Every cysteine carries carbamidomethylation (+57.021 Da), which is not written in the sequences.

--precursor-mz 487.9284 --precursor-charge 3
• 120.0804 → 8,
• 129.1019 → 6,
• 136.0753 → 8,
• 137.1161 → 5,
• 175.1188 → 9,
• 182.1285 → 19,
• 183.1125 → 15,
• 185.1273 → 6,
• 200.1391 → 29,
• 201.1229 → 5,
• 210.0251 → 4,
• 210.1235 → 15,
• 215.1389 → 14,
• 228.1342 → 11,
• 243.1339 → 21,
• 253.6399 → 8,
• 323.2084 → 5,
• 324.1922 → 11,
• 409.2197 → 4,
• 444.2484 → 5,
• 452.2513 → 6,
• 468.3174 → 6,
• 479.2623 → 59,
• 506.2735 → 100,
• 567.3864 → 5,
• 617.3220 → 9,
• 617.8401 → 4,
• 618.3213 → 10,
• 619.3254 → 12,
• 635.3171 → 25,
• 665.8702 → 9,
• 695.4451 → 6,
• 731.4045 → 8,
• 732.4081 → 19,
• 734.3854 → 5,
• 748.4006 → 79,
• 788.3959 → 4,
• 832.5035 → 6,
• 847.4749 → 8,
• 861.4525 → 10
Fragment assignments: y(1) +R[Label:13C(6)15N(4)] (185.1273); y(4) +IVA (468.3174); y(5) +V (567.3864); y(6) +Q (695.4451); y(7) +H (832.5035); y(11)++ (665.8702); y(11)+++ (444.2484)
Top candidate: MPCQLHQVIVAR[Label:13C(6)15N(4)] (90%)
Modified residues: a heavy SILAC label on R12 | Formula: C56[13C]6H106N16[15N]4O16S2 | Mass error: +1.0 ppm | Matched intensity: 7% | Cleavages seen: 6 of 11 | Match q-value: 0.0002 | Protein match: Calpain-2 catalytic subunit (CAPN2, P17655) | Residues: 638-649 | Neutral mass: 1460.763 Da

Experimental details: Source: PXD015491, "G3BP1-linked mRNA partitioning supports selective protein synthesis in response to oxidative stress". The sample under study is from Homo sapiens. Sample details: strain: PC-3; material: cells; extract: streptavidin pull-down of APEX-biotinylated proteins; silac mix: light empty-vector APEX control and heavy APEX-G3BP1. Proteins were digested with trypsin. The instrument was Orbitrap Fusion Lumos, and the fragmentation method was HCD.